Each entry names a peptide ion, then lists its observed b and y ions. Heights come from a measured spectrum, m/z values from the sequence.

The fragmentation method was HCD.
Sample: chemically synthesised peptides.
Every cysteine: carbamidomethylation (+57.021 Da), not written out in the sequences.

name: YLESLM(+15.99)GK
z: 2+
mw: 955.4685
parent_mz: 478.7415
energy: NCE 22
data:
  - [204.1343, 4, "y2"]
  - [277.1547, 71, "b2"]
  - [351.1697, 4, "y3"]
  - [397.2098, 5, "y7^2"]
  - [406.1973, 8, "b3"]
  - [464.2537, 5, "y4"]
  - [493.2293, 1, "b4"]
  - [551.2858, 23, "y5"]
  - [680.3284, 100, "y6"]
  - [793.4124, 13, "y7"]

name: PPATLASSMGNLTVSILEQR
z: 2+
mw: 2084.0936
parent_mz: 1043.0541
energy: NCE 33
data:
  - [175.1190, 25, "y1"]
  - [195.1128, 25, "b2"]
  - [266.1499, 58, "b3"]
  - [303.1775, 67, "y2"]
  - [367.1976, 58, "b4"]
  - [432.2201, 25, "y3"]
  - [480.2816, 58, "b5"]
  - [545.3042, 42, "y4"]
  - [551.3188, 67, "b6"]
  - [638.3508, 25, "b7"]
  - [658.3882, 17, "y5"]
  - [725.3828, 17, "b8"]
  - [745.4203, 67, "y6"]
  - [844.4887, 25, "y7"]
  - [856.4233, 17, "b9"]
  - [945.5364, 67, "y8"]
  - [994.5277, 17, "y19^2"]
  - [1027.4877, 17, "b11"]
  - [1058.6205, 33, "y9"]
  - [1140.5718, 8, "b12"]
  - [1172.6633, 25, "y10"]
  - [1229.6848, 100, "y11"]
  - [1340.6879, 8, "b14"]
  - [1360.7253, 50, "y12"]
  - [1447.7573, 58, "y13"]
  - [1534.7894, 83, "y14"]
  - [1605.8265, 58, "y15"]
  - [1718.9105, 17, "y16"]

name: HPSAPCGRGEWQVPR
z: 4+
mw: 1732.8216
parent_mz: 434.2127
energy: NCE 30
data:
  - [136.5895, 5, "y2^2"]
  - [175.1190, 42, "y1"]
  - [235.1190, 66, "b2"]
  - [272.1717, 100, "y2"]
  - [322.1510, 8, "b3"]
  - [371.2401, 64, "y3"]
  - [393.1881, 30, "b4"]
  - [412.5173, 1, "b11^3"]
  - [447.8875, 8, "y11^3"]
  - [490.2408, 2, "b5"]
  - [499.2987, 18, "y4"]
  - [525.2327, 25, "b10^2"]
  - [542.7859, 19, "y9^2"]
  - [618.2723, 26, "b11^2"]
  - [622.8013, 17, "y10^2"]
  - [671.3277, 10, "y11^2"]
  - [682.3016, 11, "b12^2"]
  - [685.3780, 2, "y5"]

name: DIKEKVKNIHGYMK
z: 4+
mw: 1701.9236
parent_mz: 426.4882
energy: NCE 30
data:
  - [147.1128, 33, "y1"]
  - [229.1183, 10, "b2"]
  - [278.1533, 10, "y2"]
  - [318.1521, 9, "y5^2"]
  - [357.2133, 6, "b3"]
  - [363.8673, 5, "y9^3"]
  - [374.6942, 2, "y6^2"]
  - [402.5715, 15, "b10^3"]
  - [406.5656, 6, "y10^3"]
  - [421.5787, 10, "b11^3"]
  - [431.7156, 5, "y7^2"]
  - [441.2166, 3, "y3"]
  - [449.5798, 9, "y11^3"]
  - [475.9331, 22, "b12^3"]
  - [486.2558, 7, "b4"]
  - [492.2781, 100, "y12^3"]
  - [495.7631, 19, "y8^2"]
  - [498.2381, 35, "y4"]
  - [519.6133, 6, "b13^3"]
  - [529.9728, 9, "y13^3"]
  - [545.2973, 10, "y9^2"]
  - [609.3448, 7, "y10^2"]
  - [614.3508, 4, "b5"]
  - [631.8644, 7, "b11^2"]
  - [635.2970, 8, "y5"]
  - [673.8661, 13, "y11^2"]
  - [713.3961, 11, "b12^2"]
  - [737.9136, 3, "y12^2"]
  - [748.3810, 2, "y6"]
  - [862.4240, 4, "y7"]

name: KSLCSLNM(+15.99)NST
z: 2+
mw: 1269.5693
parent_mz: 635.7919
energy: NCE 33
data:
  - [120.0655, 68, "y1"]
  - [207.0975, 66, "y2"]
  - [216.1343, 32, "b2"]
  - [321.1405, 11, "y3"]
  - [329.2183, 46, "b3"]
  - [345.1862, 5, "b6^2"]
  - [402.2076, 23, "b7^2"]
  - [468.1759, 12, "y4"]
  - [475.7253, 87, "b8^2"]
  - [489.2490, 71, "b4"]
  - [532.7468, 7, "b9^2"]
  - [576.2628, 89, "b10^2"]
  - [582.2188, 14, "y5"]
  - [689.3651, 80, "b6"]
  - [803.4080, 100, "b7"]
  - [950.4434, 48, "b8"]
  - [1064.4863, 34, "b9"]

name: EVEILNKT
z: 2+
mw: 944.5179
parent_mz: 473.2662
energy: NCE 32
data:
  - [120.0655, 74, "y1"]
  - [229.1183, 46, "b2"]
  - [238.1474, 6, "y4^2"]
  - [248.1605, 64, "y2"]
  - [294.6894, 2, "y5^2"]
  - [358.1609, 17, "b3"]
  - [362.2034, 79, "y3"]
  - [471.2449, 6, "b4"]
  - [475.2875, 100, "y4"]
  - [588.3715, 45, "y5"]
  - [717.4141, 50, "y6"]
  - [816.4825, 3, "y7"]

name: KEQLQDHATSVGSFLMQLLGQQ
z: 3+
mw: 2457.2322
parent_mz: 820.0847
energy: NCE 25
data:
  - [147.0764, 58, "y1"]
  - [275.1350, 14, "y2"]
  - [332.1565, 28, "y3"]
  - [445.2405, 12, "y4"]
  - [475.7382, 2, "b8^2"]
  - [526.2620, 5, "b9^2"]
  - [558.3246, 7, "y5"]
  - [569.7780, 5, "b10^2"]
  - [619.3122, 14, "b11^2"]
  - [686.3832, 7, "y6"]
  - [691.3389, 12, "b13^2"]
  - [764.8732, 19, "b14^2"]
  - [817.4236, 7, "y7"]
  - [821.4152, 58, "b15^2"]
  - [886.9354, 33, "b16^2"]
  - [950.9647, 84, "b17^2"]
  - [1007.5068, 79, "b18^2"]
  - [1064.0488, 100, "b19^2"]
  - [1092.5596, 33, "b20^2"]
  - [1156.5889, 33, "b21^2"]

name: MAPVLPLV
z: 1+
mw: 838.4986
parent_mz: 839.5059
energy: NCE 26
data:
  - [231.1703, 2, "y2"]
  - [300.1376, 9, "b3"]
  - [328.2231, 80, "y3"]
  - [399.2061, 42, "b4"]
  - [441.3072, 22, "y4"]
  - [512.2901, 100, "b5"]
  - [609.3429, 8, "b6"]
  - [637.4283, 37, "y6"]
  - [722.4269, 22, "b7"]

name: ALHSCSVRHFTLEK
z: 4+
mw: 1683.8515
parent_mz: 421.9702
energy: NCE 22
data:
  - [147.1128, 7, "y1"]
  - [185.1284, 5, "b2"]
  - [319.1814, 5, "y5^2"]
  - [322.1874, 5, "b3"]
  - [350.1750, 2, "b9^3"]
  - [389.2395, 7, "y3"]
  - [432.8804, 7, "b11^3"]
  - [455.2311, 20, "y11^3"]
  - [490.2871, 7, "y4"]
  - [500.9174, 100, "y12^3"]
  - [513.5893, 5, "b13^3"]
  - [524.7589, 15, "b9^2"]
  - [538.6121, 10, "y13^3"]
  - [558.8116, 5, "y9^2"]
  - [648.8170, 2, "b11^2"]
  - [682.3430, 5, "y11^2"]

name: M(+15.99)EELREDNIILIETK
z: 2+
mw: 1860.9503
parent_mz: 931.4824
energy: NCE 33
data:
  - [147.1128, 31, "y1"]
  - [248.1605, 100, "y2"]
  - [277.0853, 2, "b2"]
  - [377.2031, 42, "y3"]
  - [406.1279, 4, "b3"]
  - [490.2871, 48, "y4"]
  - [517.2164, 60, "b8^2"]
  - [573.7584, 92, "b9^2"]
  - [603.3712, 38, "y5"]
  - [630.3005, 40, "b10^2"]
  - [686.8425, 15, "b11^2"]
  - [716.4553, 13, "y6"]
  - [728.9221, 10, "y12^2"]
  - [793.4434, 8, "y13^2"]
  - [919.3826, 17, "b7"]
  - [943.5823, 6, "y8"]
  - [1033.4255, 37, "b8"]
  - [1146.5095, 62, "b9"]
  - [1259.5936, 52, "b10"]
  - [1372.6777, 42, "b11"]
  - [1485.7617, 10, "b12"]
  - [1614.8043, 10, "b13"]

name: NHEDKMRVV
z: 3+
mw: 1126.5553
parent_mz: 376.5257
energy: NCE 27
data:
  - [118.0863, 13, "y1"]
  - [217.1547, 3, "y2"]
  - [252.1091, 36, "b2"]
  - [252.6518, 4, "y4^2"]
  - [316.6992, 26, "y5^2"]
  - [373.2558, 47, "y3"]
  - [374.2127, 18, "y6^2"]
  - [381.1517, 18, "b3"]
  - [438.7340, 11, "y7^2"]
  - [456.2112, 9, "b7^2"]
  - [496.1786, 22, "b4"]
  - [504.2963, 100, "y4"]
  - [505.7455, 4, "b8^2"]
  - [507.2635, 45, "y8^2"]
  - [624.2736, 5, "b5"]
  - [747.4182, 7, "y6"]
  - [876.4608, 5, "y7"]